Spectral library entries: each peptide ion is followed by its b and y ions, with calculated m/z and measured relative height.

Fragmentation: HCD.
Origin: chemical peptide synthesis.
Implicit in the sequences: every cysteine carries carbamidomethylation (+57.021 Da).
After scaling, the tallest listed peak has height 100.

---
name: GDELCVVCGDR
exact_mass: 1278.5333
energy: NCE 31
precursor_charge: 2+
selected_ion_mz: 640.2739
peak_mz: [173.056, 175.119, 302.098, 347.167, 415.182, 433.186, 489.728, 507.198, 575.213, 606.266, 674.281, 705.335, 865.365, 978.450, 1107.492]
int: [32, 27, 48, 16, 9, 3, 2, 44, 4, 68, 4, 59, 100, 21, 2]
label: ["b2", "y1", "b3", "y3", "b4", "y7^2+", "y8^2+", "y4", "b5", "y5", "b6", "y6", "y7", "y8", "y9"]

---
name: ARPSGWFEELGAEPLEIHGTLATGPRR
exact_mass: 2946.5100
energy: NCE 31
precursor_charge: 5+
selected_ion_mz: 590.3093
peak_mz: [175.119, 228.146, 328.169, 355.869, 401.703, 436.577, 464.770, 466.225, 469.252, 474.272, 506.623, 530.746, 533.299, 549.637, 587.288, 589.841, 592.323, 615.799, 630.018, 651.317, 654.363, 655.331, 710.905, 759.431, 802.399, 823.952, 859.471, 887.982, 931.442, 944.524, 1060.485]
int: [4, 5, 2, 2, 6, 1, 10, 10, 4, 3, 69, 11, 23, 2, 4, 19, 11, 2, 2, 2, 26, 28, 16, 100, 17, 11, 3, 16, 15, 2, 24]
label: ["y1", "b2", "b6^2+", "y10^3+", "b7^2+", "y12^3+", "y9^2+", "b8^2+", "b5", "y13^3+", "y14^3+", "b9^2+", "y10^2+", "y15^3+", "b10^2+", "y11^2+", "y17^3+", "b11^2+", "y18^3+", "b12^2+", "y12^2+", "b6", "y13^2+", "y14^2+", "b7", "y15^2+", "y16^2+", "y17^2+", "b8", "y18^2+", "b9"]

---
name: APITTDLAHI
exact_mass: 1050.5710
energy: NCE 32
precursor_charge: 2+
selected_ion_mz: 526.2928
peak_mz: [132.102, 169.097, 269.161, 282.181, 340.198, 383.229, 453.282, 460.745, 490.774, 568.309, 599.304, 669.357, 712.388, 770.404, 783.425, 883.488, 980.541]
int: [8, 47, 53, 8, 15, 6, 8, 3, 39, 10, 2, 25, 5, 100, 2, 43, 3]
label: ["y1", "b2", "y2", "b3", "y3", "b4", "y4", "b9^2+", "y9^2+", "y5", "b6", "y6", "b7", "y7", "b8", "y8", "y9"]

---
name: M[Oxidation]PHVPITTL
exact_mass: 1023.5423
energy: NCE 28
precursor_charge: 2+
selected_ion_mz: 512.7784
peak_mz: [132.102, 233.150, 245.095, 289.641, 334.197, 346.183, 382.154, 396.707, 447.281, 481.223, 544.334, 578.276, 691.360, 792.407, 893.455]
int: [42, 100, 9, 5, 12, 6, 6, 8, 19, 68, 6, 8, 58, 45, 23]
label: ["y1", "y2", "b2", "b5^2+", "y3", "b6^2+", "b3", "b7^2+", "y4", "b4", "y5", "b5", "b6", "b7", "b8"]

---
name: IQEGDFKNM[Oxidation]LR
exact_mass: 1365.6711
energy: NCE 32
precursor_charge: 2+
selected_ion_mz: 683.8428
peak_mz: [175.119, 242.150, 288.203, 371.193, 412.726, 435.238, 498.750, 543.241, 549.281, 563.271, 627.301, 677.376, 824.445, 939.472, 996.493, 1125.536, 1253.594]
int: [19, 100, 7, 16, 19, 5, 20, 5, 29, 36, 38, 19, 35, 7, 52, 96, 6]
label: ["y1", "b2", "y2", "b3", "y6^2+", "y3", "y8^2+", "b5", "y4", "y9^2+", "y10^2+", "y5", "y6", "y7", "y8", "y9", "y10"]

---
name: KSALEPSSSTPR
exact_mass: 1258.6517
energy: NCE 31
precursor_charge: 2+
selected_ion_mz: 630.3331
peak_mz: [216.134, 287.171, 366.188, 373.219, 400.255, 460.251, 529.298, 547.283, 634.315, 731.368, 860.411, 973.495, 988.495, 1044.532, 1131.564]
int: [5, 4, 3, 2, 7, 1, 21, 2, 3, 100, 28, 14, 1, 19, 34]
label: ["b2", "b3", "y7^2+", "y3", "b4", "y4", "b5", "y5", "y6", "y7", "y8", "y9", "b10", "y10", "y11"]

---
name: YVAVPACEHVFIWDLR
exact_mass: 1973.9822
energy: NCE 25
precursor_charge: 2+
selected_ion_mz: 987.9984
peak_mz: [175.119, 263.139, 288.203, 334.176, 403.230, 433.245, 589.309, 702.393, 771.880, 821.414, 849.462, 856.932, 890.408, 906.467, 948.530, 1085.589, 1126.535, 1214.632, 1273.603, 1374.662, 1386.688, 1445.699, 1542.752, 1687.794, 1712.858]
int: [3, 15, 18, 63, 3, 16, 9, 5, 99, 21, 8, 14, 2, 3, 3, 5, 3, 4, 3, 2, 6, 5, 100, 6, 3]
label: ["y1", "b2", "y2", "b3", "y3", "b4", "y4", "y5", "y12^2+", "y13^2+", "y6", "y14^2+", "b8", "y15^2+", "y7", "y8", "b10", "y9", "b11", "y10", "b12", "y11", "y12", "b14", "y14"]

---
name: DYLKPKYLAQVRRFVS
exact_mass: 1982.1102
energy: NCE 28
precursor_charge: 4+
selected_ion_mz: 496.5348
peak_mz: [279.098, 392.182, 413.572, 454.747, 481.780, 488.621, 531.319, 538.322, 569.014, 619.854, 623.368, 626.696, 683.901, 732.428, 745.424]
int: [13, 1, 5, 1, 19, 27, 27, 22, 100, 22, 13, 9, 4, 62, 1]
label: ["b2", "b3", "y10^3+", "b7^2+", "y8^2+", "y12^3+", "y13^3+", "y9^2+", "y14^3+", "y10^2+", "y15^3+", "b15^3+", "y11^2+", "y12^2+", "b6"]

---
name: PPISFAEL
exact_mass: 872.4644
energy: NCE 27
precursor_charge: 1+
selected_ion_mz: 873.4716
peak_mz: [195.113, 308.197, 395.229, 479.250, 542.297, 566.282, 613.334, 742.377, 776.419]
int: [9, 60, 45, 3, 43, 8, 59, 100, 32]
label: ["b2", "b3", "b4", "y4", "b5", "y5", "b6", "b7", "y7"]

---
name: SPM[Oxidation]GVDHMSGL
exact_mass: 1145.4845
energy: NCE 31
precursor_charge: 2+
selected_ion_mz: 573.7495
peak_mz: [132.102, 185.092, 189.123, 276.155, 332.127, 370.655, 407.196, 436.175, 479.691, 488.217, 508.202, 530.234, 544.255, 603.244, 659.282, 740.303, 758.350, 815.372, 962.407, 1015.397]
int: [28, 31, 26, 18, 8, 45, 9, 29, 21, 9, 7, 97, 15, 10, 32, 40, 12, 100, 45, 7]
label: ["y1", "b2", "y2", "y3", "b3", "b7^2+", "y4", "b8^2+", "b9^2+", "b5", "b10^2+", "y10^2+", "y5", "b6", "y6", "b7", "y7", "y8", "y9", "b10"]

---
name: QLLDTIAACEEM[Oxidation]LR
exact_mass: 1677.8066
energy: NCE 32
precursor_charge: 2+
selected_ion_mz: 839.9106
peak_mz: [175.119, 242.150, 288.203, 355.234, 435.238, 470.261, 564.281, 571.309, 684.393, 693.324, 853.354, 924.391, 995.428, 1108.513, 1209.560, 1324.587, 1437.671, 1550.755]
int: [13, 48, 5, 32, 7, 9, 10, 10, 2, 10, 28, 58, 100, 28, 23, 29, 23, 1]
label: ["y1", "b2", "y2", "b3", "y3", "b4", "y4", "b5", "b6", "y5", "y6", "y7", "y8", "y9", "y10", "y11", "y12", "y13"]

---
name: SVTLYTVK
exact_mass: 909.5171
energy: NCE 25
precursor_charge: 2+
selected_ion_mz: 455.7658
peak_mz: [147.113, 187.108, 246.181, 288.155, 347.229, 362.716, 412.250, 510.292, 623.376, 724.424]
int: [4, 67, 4, 8, 7, 9, 2, 17, 11, 100]
label: ["y1", "b2", "y2", "b3", "y3", "y6^2+", "y7^2+", "y4", "y5", "y6"]

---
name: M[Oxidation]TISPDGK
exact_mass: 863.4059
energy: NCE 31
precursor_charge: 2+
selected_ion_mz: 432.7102
peak_mz: [147.113, 204.134, 249.090, 319.161, 362.174, 416.214, 503.246, 616.330, 717.378]
int: [21, 63, 27, 10, 7, 76, 100, 45, 18]
label: ["y1", "y2", "b2", "y3", "b3", "y4", "y5", "y6", "y7"]